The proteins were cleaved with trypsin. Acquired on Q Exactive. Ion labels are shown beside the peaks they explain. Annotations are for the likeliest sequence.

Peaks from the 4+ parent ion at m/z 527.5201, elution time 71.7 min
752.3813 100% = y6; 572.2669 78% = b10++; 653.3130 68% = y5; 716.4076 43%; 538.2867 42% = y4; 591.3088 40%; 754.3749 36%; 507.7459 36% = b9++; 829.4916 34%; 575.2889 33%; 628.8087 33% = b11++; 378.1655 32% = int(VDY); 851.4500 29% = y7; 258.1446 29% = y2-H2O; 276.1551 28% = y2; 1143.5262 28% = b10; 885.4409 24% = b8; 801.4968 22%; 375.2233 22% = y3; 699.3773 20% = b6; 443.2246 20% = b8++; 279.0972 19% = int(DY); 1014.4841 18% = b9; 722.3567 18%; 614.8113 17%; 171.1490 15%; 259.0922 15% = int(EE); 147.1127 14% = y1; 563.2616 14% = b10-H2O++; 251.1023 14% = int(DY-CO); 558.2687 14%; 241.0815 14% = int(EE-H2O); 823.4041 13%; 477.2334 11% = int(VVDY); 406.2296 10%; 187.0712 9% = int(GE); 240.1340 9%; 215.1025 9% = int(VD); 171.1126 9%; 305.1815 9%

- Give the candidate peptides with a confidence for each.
  KLRGEDGEEELVVDYVEK (99%)